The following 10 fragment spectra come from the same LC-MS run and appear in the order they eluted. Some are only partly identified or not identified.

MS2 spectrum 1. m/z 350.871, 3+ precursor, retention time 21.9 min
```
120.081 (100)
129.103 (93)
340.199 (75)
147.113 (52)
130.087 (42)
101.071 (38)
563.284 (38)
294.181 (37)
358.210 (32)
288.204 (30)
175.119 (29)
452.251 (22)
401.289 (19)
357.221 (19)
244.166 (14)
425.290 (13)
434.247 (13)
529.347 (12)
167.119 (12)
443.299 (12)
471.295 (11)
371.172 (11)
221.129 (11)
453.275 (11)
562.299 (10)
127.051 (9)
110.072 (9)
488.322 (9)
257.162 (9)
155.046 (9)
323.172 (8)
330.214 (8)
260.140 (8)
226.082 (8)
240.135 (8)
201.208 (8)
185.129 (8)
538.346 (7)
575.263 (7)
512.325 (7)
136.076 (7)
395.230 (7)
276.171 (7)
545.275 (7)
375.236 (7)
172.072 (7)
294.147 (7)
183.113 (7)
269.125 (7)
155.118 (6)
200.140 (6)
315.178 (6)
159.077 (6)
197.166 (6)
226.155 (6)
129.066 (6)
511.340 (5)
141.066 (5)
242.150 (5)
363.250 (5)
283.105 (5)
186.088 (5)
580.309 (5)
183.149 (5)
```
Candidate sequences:
- KAGTIQGTFK | confident, 99%
Bonds covered: 8 of 9; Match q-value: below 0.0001; Protein: Lipoprotein (FUT82_14450, A0AAE6M8L7); Residues: 61-70
Matched peaks:
```
120.081 (100) <F immonium>
129.103 (93) <y1-H2O>
340.199 (75) <b4-H2O>
147.113 (52) <y1>
130.087 (42) <y1-NH3>
101.071 (38) <Q immonium>
563.284 (38) <y5-NH3>
294.181 (37) <y2>
358.210 (32) <b4>
288.204 (30) <n/a>
175.119 (29) <n/a>
452.251 (22) <y4>
401.289 (19) <n/a>
357.221 (19) <n/a>
244.166 (14) <n/a>
425.290 (13) <n/a>
434.247 (13) <n/a>
529.347 (12) <n/a>
167.119 (12) <n/a>
443.299 (12) <a5>
471.295 (11) <b5>
371.172 (11) <n/a>
221.129 (11) <n/a>
453.275 (11) <n/a>
562.299 (10) <y5-H2O>
127.051 (9) <n/a>
110.072 (9) <n/a>
488.322 (9) <n/a>
257.162 (9) <b3>
155.046 (9) <n/a>
323.172 (8) <n/a>
330.214 (8) <a4>
260.140 (8) <n/a>
226.082 (8) <n/a>
240.135 (8) <b3-NH3>
201.208 (8) <n/a>
185.129 (8) <n/a>
538.346 (7) <n/a>
575.263 (7) <n/a>
512.325 (7) <n/a>
136.076 (7) <n/a>
395.230 (7) <y3>
276.171 (7) <y2-H2O>
545.275 (7) <n/a>
375.236 (7) <n/a>
172.072 (7) <n/a>
294.147 (7) <n/a>
183.113 (7) <b2-NH3>
269.125 (7) <n/a>
155.118 (6) <n/a>
200.140 (6) <b2>
315.178 (6) <n/a>
159.077 (6) <internal GT>
197.166 (6) <n/a>
226.155 (6) <n/a>
129.066 (6) <internal AG>
511.340 (5) <n/a>
141.066 (5) <internal GT-H2O>
242.150 (5) <internal IQ>
363.250 (5) <n/a>
283.105 (5) <n/a>
186.088 (5) <internal QG>
580.309 (5) <y5>
183.149 (5) <n/a>
```

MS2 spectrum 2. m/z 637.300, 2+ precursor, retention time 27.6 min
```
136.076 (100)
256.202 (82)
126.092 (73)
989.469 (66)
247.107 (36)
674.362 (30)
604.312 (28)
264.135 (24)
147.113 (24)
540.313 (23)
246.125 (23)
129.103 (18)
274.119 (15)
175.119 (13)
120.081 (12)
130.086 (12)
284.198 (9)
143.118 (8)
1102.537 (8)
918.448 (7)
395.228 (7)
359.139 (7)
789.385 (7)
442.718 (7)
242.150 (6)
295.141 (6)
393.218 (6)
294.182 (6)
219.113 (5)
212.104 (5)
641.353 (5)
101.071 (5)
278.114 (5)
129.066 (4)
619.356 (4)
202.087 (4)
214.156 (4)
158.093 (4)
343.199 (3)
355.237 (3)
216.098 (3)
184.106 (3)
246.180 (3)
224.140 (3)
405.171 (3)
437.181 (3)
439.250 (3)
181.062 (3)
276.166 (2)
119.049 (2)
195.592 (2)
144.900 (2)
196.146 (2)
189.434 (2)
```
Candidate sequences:
- QYYNTPNM[Oxidation]VK | probable, 90%
Bonds covered: 4 of 9; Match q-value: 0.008; Protein: DUF4105 domain-containing protein (TPHV1_310011, A0A0B7GXR2); Residues: 105-114
Matched peaks:
```
136.076 (100) <Y immonium>
256.202 (82) <n/a>
126.092 (73) <n/a>
989.469 (66) <n/a>
247.107 (36) <n/a>
674.362 (30) <n/a>
604.312 (28) <y5>
264.135 (24) <a2>
147.113 (24) <y1>
540.313 (23) <y5-CH4SO>
246.125 (23) <n/a>
129.103 (18) <y1-H2O>
274.119 (15) <b2-H2O>
175.119 (13) <n/a>
120.081 (12) <n/a>
130.086 (12) <y1-NH3>
284.198 (9) <n/a>
143.118 (8) <n/a>
1102.537 (8) <n/a>
918.448 (7) <n/a>
395.228 (7) <n/a>
359.139 (7) <internal PNM[Oxidation]>
789.385 (7) <n/a>
442.718 (7) <n/a>
242.150 (6) <n/a>
295.141 (6) <n/a>
393.218 (6) <y3>
294.182 (6) <n/a>
219.113 (5) <n/a>
212.104 (5) <n/a>
641.353 (5) <n/a>
101.071 (5) <a1>
278.114 (5) <n/a>
129.066 (4) <n/a>
619.356 (4) <n/a>
202.087 (4) <n/a>
214.156 (4) <n/a>
158.093 (4) <n/a>
343.199 (3) <n/a>
355.237 (3) <n/a>
216.098 (3) <n/a>
184.106 (3) <n/a>
246.180 (3) <y2>
224.140 (3) <n/a>
405.171 (3) <n/a>
437.181 (3) <b3-H2O>
439.250 (3) <n/a>
181.062 (3) <n/a>
276.166 (2) <n/a>
119.049 (2) <n/a>
195.592 (2) <n/a>
144.900 (2) <n/a>
196.146 (2) <n/a>
189.434 (2) <n/a>
```

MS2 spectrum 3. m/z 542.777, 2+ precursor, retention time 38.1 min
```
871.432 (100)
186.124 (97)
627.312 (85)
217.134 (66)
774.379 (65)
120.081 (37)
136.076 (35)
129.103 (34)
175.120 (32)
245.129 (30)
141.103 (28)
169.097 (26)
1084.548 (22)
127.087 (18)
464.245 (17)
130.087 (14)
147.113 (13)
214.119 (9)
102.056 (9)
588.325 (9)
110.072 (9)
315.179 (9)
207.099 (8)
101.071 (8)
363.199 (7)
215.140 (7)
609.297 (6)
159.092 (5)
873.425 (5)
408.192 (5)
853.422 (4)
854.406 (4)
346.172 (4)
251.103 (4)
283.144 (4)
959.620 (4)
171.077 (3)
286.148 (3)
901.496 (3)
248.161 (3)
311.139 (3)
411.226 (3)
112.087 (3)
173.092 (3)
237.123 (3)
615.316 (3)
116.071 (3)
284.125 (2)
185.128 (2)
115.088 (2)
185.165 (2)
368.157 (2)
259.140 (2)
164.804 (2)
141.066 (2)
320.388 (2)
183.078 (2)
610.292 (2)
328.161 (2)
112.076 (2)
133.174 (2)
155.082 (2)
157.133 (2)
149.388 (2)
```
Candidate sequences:
- NVPFYTSTR | confident, 99%
Bonds covered: 6 of 8; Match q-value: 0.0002
Matched peaks:
```
871.432 (100) <y7>
186.124 (97) <a2>
627.312 (85) <y5>
217.134 (66) <internal PF-CO>
774.379 (65) <y6>
120.081 (37) <F immonium>
136.076 (35) <Y immonium>
129.103 (34) <n/a>
175.120 (32) <y1>
245.129 (30) <internal PF>
141.103 (28) <n/a>
169.097 (26) <n/a>
1084.548 (22) <p>
127.087 (18) <n/a>
464.245 (17) <y4>
130.087 (14) <n/a>
147.113 (13) <n/a>
214.119 (9) <b2>
102.056 (9) <n/a>
588.325 (9) <n/a>
110.072 (9) <n/a>
315.179 (9) <n/a>
207.099 (8) <n/a>
101.071 (8) <n/a>
363.199 (7) <y3>
215.140 (7) <n/a>
609.297 (6) <y5-H2O>
159.092 (5) <n/a>
873.425 (5) <n/a>
408.192 (5) <internal PFY>
853.422 (4) <y7-H2O>
854.406 (4) <y7-NH3>
346.172 (4) <y3-NH3>
251.103 (4) <n/a>
283.144 (4) <internal FY-CO>
959.620 (4) <n/a>
171.077 (3) <n/a>
286.148 (3) <n/a>
901.496 (3) <n/a>
248.161 (3) <n/a>
311.139 (3) <internal FY>
411.226 (3) <n/a>
112.087 (3) <R-NH3 immonium>
173.092 (3) <n/a>
237.123 (3) <n/a>
615.316 (3) <n/a>
116.071 (3) <n/a>
284.125 (2) <n/a>
185.128 (2) <n/a>
115.088 (2) <n/a>
185.165 (2) <n/a>
368.157 (2) <n/a>
259.140 (2) <y2-NH3>
164.804 (2) <n/a>
141.066 (2) <n/a>
320.388 (2) <n/a>
183.078 (2) <n/a>
610.292 (2) <n/a>
328.161 (2) <n/a>
112.076 (2) <n/a>
133.174 (2) <n/a>
155.082 (2) <n/a>
157.133 (2) <n/a>
149.388 (2) <n/a>
```

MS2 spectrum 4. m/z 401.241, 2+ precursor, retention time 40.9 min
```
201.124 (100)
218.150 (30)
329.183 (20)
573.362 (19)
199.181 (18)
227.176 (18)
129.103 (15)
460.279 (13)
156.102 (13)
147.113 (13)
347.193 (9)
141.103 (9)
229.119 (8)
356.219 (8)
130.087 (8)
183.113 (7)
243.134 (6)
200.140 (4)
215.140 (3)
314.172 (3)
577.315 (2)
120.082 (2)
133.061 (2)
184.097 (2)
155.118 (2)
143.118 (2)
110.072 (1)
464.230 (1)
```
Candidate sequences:
- DILLEAK | confident, 99%
Bonds covered: 5 of 6; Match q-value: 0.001
Matched peaks:
```
201.124 (100) <a2>
218.150 (30) <y2>
329.183 (20) <y3-H2O>
573.362 (19) <y5>
199.181 (18) <internal IL-CO>
227.176 (18) <internal IL>
129.103 (15) <y1-H2O>
460.279 (13) <y4>
156.102 (13) <n/a>
147.113 (13) <y1>
347.193 (9) <y3>
141.103 (9) <n/a>
229.119 (8) <b2>
356.219 (8) <internal LLE>
130.087 (8) <y1-NH3>
183.113 (7) <n/a>
243.134 (6) <internal LE>
200.140 (4) <y2-H2O>
215.140 (3) <internal LE-CO>
314.172 (3) <internal LEA>
577.315 (2) <n/a>
120.082 (2) <n/a>
133.061 (2) <n/a>
184.097 (2) <n/a>
155.118 (2) <n/a>
143.118 (2) <n/a>
110.072 (1) <n/a>
464.230 (1) <n/a>
```

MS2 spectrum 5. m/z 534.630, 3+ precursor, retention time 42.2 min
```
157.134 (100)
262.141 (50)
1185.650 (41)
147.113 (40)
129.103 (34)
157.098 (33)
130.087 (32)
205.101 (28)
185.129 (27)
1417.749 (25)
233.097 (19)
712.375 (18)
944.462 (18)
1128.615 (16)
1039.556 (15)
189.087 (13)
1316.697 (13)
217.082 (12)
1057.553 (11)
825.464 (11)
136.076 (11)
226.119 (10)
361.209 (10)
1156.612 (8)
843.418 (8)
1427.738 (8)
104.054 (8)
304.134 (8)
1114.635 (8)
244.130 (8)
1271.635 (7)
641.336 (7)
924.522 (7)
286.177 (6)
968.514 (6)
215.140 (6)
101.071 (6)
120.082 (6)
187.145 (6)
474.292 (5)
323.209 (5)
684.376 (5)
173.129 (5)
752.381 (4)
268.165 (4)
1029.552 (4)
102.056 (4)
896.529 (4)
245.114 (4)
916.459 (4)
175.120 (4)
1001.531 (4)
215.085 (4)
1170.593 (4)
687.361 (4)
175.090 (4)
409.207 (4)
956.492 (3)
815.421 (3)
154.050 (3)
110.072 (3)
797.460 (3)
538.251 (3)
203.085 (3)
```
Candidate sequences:
- ALTMALNRQELVDK | confident, 99%
Bonds covered: 9 of 13; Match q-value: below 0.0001
Matched peaks:
```
157.134 (100) <a2>
262.141 (50) <y2>
1185.650 (41) <y10>
147.113 (40) <y1>
129.103 (34) <y1-H2O>
157.098 (33) <n/a>
130.087 (32) <y1-NH3>
205.101 (28) <internal TM-CO>
185.129 (27) <b2>
1417.749 (25) <y12>
233.097 (19) <internal TM>
712.375 (18) <n/a>
944.462 (18) <n/a>
1128.615 (16) <n/a>
1039.556 (15) <n/a>
189.087 (13) <n/a>
1316.697 (13) <y11>
217.082 (12) <n/a>
1057.553 (11) <n/a>
825.464 (11) <n/a>
136.076 (11) <n/a>
226.119 (10) <n/a>
361.209 (10) <y3>
1156.612 (8) <n/a>
843.418 (8) <n/a>
1427.738 (8) <n/a>
104.054 (8) <M immonium>
304.134 (8) <internal TMA>
1114.635 (8) <y9>
244.130 (8) <y2-H2O>
1271.635 (7) <n/a>
641.336 (7) <n/a>
924.522 (7) <n/a>
286.177 (6) <b3>
968.514 (6) <n/a>
215.140 (6) <internal LT>
101.071 (6) <Q immonium>
120.082 (6) <n/a>
187.145 (6) <internal LT-CO>
474.292 (5) <y4>
323.209 (5) <n/a>
684.376 (5) <n/a>
173.129 (5) <n/a>
752.381 (4) <n/a>
268.165 (4) <b3-H2O>
1029.552 (4) <n/a>
102.056 (4) <E immonium>
896.529 (4) <n/a>
245.114 (4) <y2-NH3>
916.459 (4) <n/a>
175.120 (4) <n/a>
1001.531 (4) <y8>
215.085 (4) <internal TM-H2O>
1170.593 (4) <n/a>
687.361 (4) <n/a>
175.090 (4) <internal MA-CO>
409.207 (4) <n/a>
956.492 (3) <n/a>
815.421 (3) <n/a>
154.050 (3) <n/a>
110.072 (3) <n/a>
797.460 (3) <n/a>
538.251 (3) <n/a>
203.085 (3) <internal MA>
```

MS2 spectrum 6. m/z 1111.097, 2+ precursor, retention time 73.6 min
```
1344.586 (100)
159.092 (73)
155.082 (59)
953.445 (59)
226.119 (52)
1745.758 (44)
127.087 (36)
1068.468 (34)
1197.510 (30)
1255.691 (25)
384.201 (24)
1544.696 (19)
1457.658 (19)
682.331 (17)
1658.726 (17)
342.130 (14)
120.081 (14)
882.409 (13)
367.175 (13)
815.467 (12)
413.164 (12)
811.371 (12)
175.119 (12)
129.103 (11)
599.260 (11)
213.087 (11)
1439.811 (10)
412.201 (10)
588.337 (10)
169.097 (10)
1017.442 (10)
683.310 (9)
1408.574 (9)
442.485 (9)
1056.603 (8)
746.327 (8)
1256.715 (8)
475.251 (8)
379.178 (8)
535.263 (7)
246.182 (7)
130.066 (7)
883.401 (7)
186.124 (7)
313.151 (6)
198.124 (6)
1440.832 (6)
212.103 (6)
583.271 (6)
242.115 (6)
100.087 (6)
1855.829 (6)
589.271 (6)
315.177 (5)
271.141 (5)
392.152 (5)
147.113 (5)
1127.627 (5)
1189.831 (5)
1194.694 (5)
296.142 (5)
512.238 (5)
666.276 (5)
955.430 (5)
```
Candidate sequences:
- GVNPDEAVAIGAAIQGGILGGDVK | probable, 90%
Bonds covered: 11 of 23; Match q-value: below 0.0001; Protein: Chaperone protein DnaK (dnaK, A0A0B7GVT9); Residues: 358-381
Matched peaks:
```
1344.586 (100) <n/a>
159.092 (73) <n/a>
155.082 (59) <n/a>
953.445 (59) <n/a>
226.119 (52) <n/a>
1745.758 (44) <n/a>
127.087 (36) <n/a>
1068.468 (34) <n/a>
1197.510 (30) <n/a>
1255.691 (25) <y14>
384.201 (24) <n/a>
1544.696 (19) <n/a>
1457.658 (19) <n/a>
682.331 (17) <n/a>
1658.726 (17) <n/a>
342.130 (14) <n/a>
120.081 (14) <n/a>
882.409 (13) <n/a>
367.175 (13) <n/a>
815.467 (12) <y9>
413.164 (12) <n/a>
811.371 (12) <n/a>
175.119 (12) <n/a>
129.103 (11) <a2>
599.260 (11) <n/a>
213.087 (11) <n/a>
1439.811 (10) <y16>
412.201 (10) <n/a>
588.337 (10) <y6>
169.097 (10) <n/a>
1017.442 (10) <n/a>
683.310 (9) <b7>
1408.574 (9) <n/a>
442.485 (9) <n/a>
1056.603 (8) <y11>
746.327 (8) <n/a>
1256.715 (8) <n/a>
475.251 (8) <y5>
379.178 (8) <n/a>
535.263 (7) <n/a>
246.182 (7) <y2>
130.066 (7) <n/a>
883.401 (7) <n/a>
186.124 (7) <n/a>
313.151 (6) <n/a>
198.124 (6) <n/a>
1440.832 (6) <n/a>
212.103 (6) <n/a>
583.271 (6) <n/a>
242.115 (6) <n/a>
100.087 (6) <n/a>
1855.829 (6) <n/a>
589.271 (6) <n/a>
315.177 (5) <n/a>
271.141 (5) <b3>
392.152 (5) <n/a>
147.113 (5) <y1>
1127.627 (5) <y12>
1189.831 (5) <n/a>
1194.694 (5) <n/a>
296.142 (5) <n/a>
512.238 (5) <n/a>
666.276 (5) <b7-NH3>
955.430 (5) <n/a>
```

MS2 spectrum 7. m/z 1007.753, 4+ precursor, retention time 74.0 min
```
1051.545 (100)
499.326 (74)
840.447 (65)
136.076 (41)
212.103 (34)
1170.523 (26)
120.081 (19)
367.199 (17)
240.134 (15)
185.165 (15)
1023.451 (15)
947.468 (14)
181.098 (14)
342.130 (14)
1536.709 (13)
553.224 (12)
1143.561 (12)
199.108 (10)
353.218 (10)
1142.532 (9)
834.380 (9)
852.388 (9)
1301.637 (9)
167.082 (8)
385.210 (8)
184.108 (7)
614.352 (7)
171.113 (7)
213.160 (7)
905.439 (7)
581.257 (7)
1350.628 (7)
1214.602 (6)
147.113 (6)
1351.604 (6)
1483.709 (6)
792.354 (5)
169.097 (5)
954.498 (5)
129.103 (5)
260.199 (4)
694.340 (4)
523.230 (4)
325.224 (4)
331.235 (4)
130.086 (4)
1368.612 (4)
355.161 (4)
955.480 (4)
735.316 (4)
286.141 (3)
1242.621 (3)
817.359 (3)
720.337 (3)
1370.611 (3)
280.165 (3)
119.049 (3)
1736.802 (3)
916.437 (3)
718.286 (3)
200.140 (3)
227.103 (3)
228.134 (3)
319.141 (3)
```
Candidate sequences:
- VLGDMGFNILTVPEQREPDGNFPTVSYPNPEDPAALK | probable, 90%
Bonds covered: 15 of 36; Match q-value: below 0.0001; Protein: Phospho-sugar mutase (pgcA, A0A0B7H150); Residues: 254-290
Matched peaks:
```
1051.545 (100) <y10>
499.326 (74) <y5>
840.447 (65) <y8>
136.076 (41) <Y immonium>
212.103 (34) <internal PN>
1170.523 (26) <n/a>
120.081 (19) <F immonium>
367.199 (17) <b4-H2O>
240.134 (15) <internal PAA>
185.165 (15) <a2>
1023.451 (15) <n/a>
947.468 (14) <b9>
181.098 (14) <internal PT-H2O>
342.130 (14) <internal EPD>
1536.709 (13) <n/a>
553.224 (12) <internal PNPED>
1143.561 (12) <n/a>
199.108 (10) <internal PT>
353.218 (10) <internal PAAL>
1142.532 (9) <n/a>
834.380 (9) <b8>
852.388 (9) <n/a>
1301.637 (9) <y12>
167.082 (8) <n/a>
385.210 (8) <b4>
184.108 (7) <internal PN-CO>
614.352 (7) <y6>
171.113 (7) <internal LG>
213.160 (7) <b2>
905.439 (7) <n/a>
581.257 (7) <internal PEDPAA>
1350.628 (7) <n/a>
1214.602 (6) <y11>
147.113 (6) <y1>
1351.604 (6) <n/a>
1483.709 (6) <n/a>
792.354 (5) <n/a>
169.097 (5) <internal PA>
954.498 (5) <y9>
129.103 (5) <y1-H2O>
260.199 (4) <y2>
694.340 (4) <n/a>
523.230 (4) <n/a>
325.224 (4) <n/a>
331.235 (4) <y3>
130.086 (4) <y1-NH3>
1368.612 (4) <n/a>
355.161 (4) <internal PEQ>
955.480 (4) <n/a>
735.316 (4) <n/a>
286.141 (3) <internal LGD>
1242.621 (3) <n/a>
817.359 (3) <b8-NH3>
720.337 (3) <b7>
1370.611 (3) <n/a>
280.165 (3) <n/a>
119.049 (3) <n/a>
1736.802 (3) <n/a>
916.437 (3) <n/a>
718.286 (3) <n/a>
200.140 (3) <internal NI-CO>
227.103 (3) <internal PE>
228.134 (3) <internal NI>
319.141 (3) <internal GFN>
```

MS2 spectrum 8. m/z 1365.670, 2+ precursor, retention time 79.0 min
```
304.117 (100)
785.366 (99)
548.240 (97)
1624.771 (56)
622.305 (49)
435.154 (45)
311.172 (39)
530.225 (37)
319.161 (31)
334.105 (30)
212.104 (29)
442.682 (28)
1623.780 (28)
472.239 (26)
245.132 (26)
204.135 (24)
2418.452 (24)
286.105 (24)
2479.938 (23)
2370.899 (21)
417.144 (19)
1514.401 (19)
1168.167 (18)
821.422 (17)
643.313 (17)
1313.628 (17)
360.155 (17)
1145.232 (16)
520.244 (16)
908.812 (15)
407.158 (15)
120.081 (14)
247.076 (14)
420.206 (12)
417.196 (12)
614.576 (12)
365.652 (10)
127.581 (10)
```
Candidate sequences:
- TSDMLIFADIPNVSVDNIYTTTDGK | probable, 90%
Bonds covered: 10 of 24; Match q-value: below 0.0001; Protein: Sugar ABC transporter substrate-binding protein (FUT82_05780, A0AAE6M7A2); Residues: 201-225
Matched peaks:
```
304.117 (100) <b3>
785.366 (99) <y7>
548.240 (97) <b5>
1624.771 (56) <n/a>
622.305 (49) <y6>
435.154 (45) <b4>
311.172 (39) <internal PNV>
530.225 (37) <b5-H2O>
319.161 (31) <y3>
334.105 (30) <internal SDM>
212.104 (29) <internal PN>
442.682 (28) <n/a>
1623.780 (28) <y15>
472.239 (26) <n/a>
245.132 (26) <internal ML>
204.135 (24) <y2>
2418.452 (24) <n/a>
286.105 (24) <b3-H2O>
2479.938 (23) <n/a>
2370.899 (21) <n/a>
417.144 (19) <b4-H2O>
1514.401 (19) <n/a>
1168.167 (18) <n/a>
821.422 (17) <n/a>
643.313 (17) <b6-H2O>
1313.628 (17) <y12>
360.155 (17) <n/a>
1145.232 (16) <n/a>
520.244 (16) <a5>
908.812 (15) <n/a>
407.158 (15) <a4>
120.081 (14) <F immonium>
247.076 (14) <internal DM>
420.206 (12) <y4>
417.196 (12) <n/a>
614.576 (12) <n/a>
365.652 (10) <n/a>
127.581 (10) <n/a>
```

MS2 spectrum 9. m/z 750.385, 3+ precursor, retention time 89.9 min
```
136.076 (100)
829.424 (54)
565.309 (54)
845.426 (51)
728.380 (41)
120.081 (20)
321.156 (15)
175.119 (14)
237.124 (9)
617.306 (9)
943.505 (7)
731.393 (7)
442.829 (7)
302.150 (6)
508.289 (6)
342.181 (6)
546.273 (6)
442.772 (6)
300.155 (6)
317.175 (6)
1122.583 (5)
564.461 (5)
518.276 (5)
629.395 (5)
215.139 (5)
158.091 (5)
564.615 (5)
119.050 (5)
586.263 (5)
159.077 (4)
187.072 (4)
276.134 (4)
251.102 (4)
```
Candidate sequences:
- ADIPPFGFAIDYLTYGGIYR | probable, 90%
Bonds covered: 8 of 19; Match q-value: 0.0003; Protein: Beta-galactosidase (lacZ, A0A0B7GXG2); Residues: 135-154
Matched peaks:
```
136.076 (100) <Y immonium>
829.424 (54) <y7>
565.309 (54) <y5>
845.426 (51) <b8>
728.380 (41) <y6>
120.081 (20) <F immonium>
321.156 (15) <y2-NH3>
175.119 (14) <y1>
237.124 (9) <n/a>
617.306 (9) <internal PPFGFA>
943.505 (7) <n/a>
731.393 (7) <n/a>
442.829 (7) <n/a>
302.150 (6) <internal PFG>
508.289 (6) <y4>
342.181 (6) <internal PPF>
546.273 (6) <internal PPFGF>
442.772 (6) <n/a>
300.155 (6) <b3>
317.175 (6) <n/a>
1122.583 (5) <n/a>
564.461 (5) <n/a>
518.276 (5) <n/a>
629.395 (5) <n/a>
215.139 (5) <internal LT>
158.091 (5) <y1-NH3>
564.615 (5) <n/a>
119.050 (5) <n/a>
586.263 (5) <n/a>
159.077 (4) <a2>
187.072 (4) <b2>
276.134 (4) <internal GFA>
251.102 (4) <n/a>
```

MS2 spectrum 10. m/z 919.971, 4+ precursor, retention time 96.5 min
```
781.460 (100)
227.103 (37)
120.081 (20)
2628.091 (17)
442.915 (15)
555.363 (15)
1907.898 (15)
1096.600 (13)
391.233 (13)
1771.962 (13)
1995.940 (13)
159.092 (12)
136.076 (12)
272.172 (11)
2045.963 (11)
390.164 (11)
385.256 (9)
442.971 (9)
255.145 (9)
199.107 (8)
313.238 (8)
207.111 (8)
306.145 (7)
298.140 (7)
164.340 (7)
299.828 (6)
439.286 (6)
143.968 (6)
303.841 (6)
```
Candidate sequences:
- IEEALYAALPEYIDQDWVNLSFSDIPEAVLPR | possible, 60%
Matched peaks:
```
781.460 (100) <y7>
227.103 (37) <internal PE>
120.081 (20) <F immonium>
2628.091 (17) <n/a>
442.915 (15) <n/a>
555.363 (15) <y5>
1907.898 (15) <n/a>
1096.600 (13) <y10>
391.233 (13) <y7^2>
1771.962 (13) <n/a>
1995.940 (13) <n/a>
159.092 (12) <W immonium>
136.076 (12) <Y immonium>
272.172 (11) <y2>
2045.963 (11) <n/a>
390.164 (11) <internal PEY>
385.256 (9) <y3>
442.971 (9) <n/a>
255.145 (9) <y2-NH3>
199.107 (8) <internal PE-CO>
313.238 (8) <n/a>
207.111 (8) <n/a>
306.145 (7) <internal YAA>
298.140 (7) <internal PEA>
164.340 (7) <n/a>
299.828 (6) <n/a>
439.286 (6) <n/a>
143.968 (6) <n/a>
303.841 (6) <n/a>
```

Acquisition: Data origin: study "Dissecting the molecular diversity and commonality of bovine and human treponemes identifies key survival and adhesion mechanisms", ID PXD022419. The sample: material: cell pellet. Digest: trypsin. Acquisition was done on Q Exactive.